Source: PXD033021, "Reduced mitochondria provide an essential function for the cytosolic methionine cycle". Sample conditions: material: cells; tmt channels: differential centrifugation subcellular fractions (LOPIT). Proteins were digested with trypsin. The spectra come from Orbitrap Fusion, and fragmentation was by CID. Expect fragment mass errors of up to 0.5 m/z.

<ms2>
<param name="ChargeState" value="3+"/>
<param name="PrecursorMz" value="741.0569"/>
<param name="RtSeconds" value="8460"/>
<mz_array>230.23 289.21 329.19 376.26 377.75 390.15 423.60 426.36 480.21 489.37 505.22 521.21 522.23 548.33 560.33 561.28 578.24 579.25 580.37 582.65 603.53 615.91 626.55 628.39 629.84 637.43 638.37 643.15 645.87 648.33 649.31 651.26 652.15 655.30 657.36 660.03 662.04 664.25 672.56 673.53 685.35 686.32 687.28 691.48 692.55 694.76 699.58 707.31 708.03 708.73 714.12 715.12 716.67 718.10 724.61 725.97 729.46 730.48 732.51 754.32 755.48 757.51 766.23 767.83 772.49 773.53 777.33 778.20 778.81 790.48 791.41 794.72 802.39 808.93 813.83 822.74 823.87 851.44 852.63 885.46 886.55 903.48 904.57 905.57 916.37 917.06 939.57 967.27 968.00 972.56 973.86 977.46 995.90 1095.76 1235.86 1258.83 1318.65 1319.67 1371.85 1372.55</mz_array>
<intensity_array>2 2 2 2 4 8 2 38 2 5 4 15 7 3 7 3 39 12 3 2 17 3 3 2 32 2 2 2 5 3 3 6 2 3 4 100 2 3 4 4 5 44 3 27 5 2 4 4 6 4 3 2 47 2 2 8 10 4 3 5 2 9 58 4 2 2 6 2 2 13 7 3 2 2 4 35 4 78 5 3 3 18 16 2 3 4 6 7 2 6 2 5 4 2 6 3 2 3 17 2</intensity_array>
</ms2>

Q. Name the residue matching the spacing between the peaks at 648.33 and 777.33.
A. Gap: 129.00 | Match: glutamate (E) | Residue mass: 129.04

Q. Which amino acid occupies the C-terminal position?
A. Arginine (R)

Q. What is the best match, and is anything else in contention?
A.
#1 (+229.16)-M(+15.99)DGVESLNNILVIGMTNR | 0.99

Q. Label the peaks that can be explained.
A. 390.15 -> y3; 521.21 -> y4; 522.23 -> y4 iso1; 578.24 -> y5; 579.25 -> y5 iso1; 603.53 -> b9^2+; 648.33 -> b4; 660.03 -> b10^2+; 691.48 -> y6; 692.55 -> y6 iso1; 716.67 -> b11^2+; 766.23 -> b12^2+; 777.33 -> b5; 778.20 -> b5 iso1; 790.48 -> y7; 791.41 -> y7 iso1; 822.74 -> b13^2+; 851.44 -> b14^2+; 885.46 -> y8-H2O; 903.48 -> y8; 977.46 -> b7; 1318.65 -> b10

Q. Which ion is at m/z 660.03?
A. m/z 660.03 is identified as b10^2+, representing the first 10 residues (MDGVESLNNI), charge 2+.

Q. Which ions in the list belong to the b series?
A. b4, b5, b7, b9, b10, b11, b12, b13 and b14.

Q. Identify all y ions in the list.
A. y3, y4, y5, y6, y7 and y8.

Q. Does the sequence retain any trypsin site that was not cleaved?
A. Missed cleavages: none.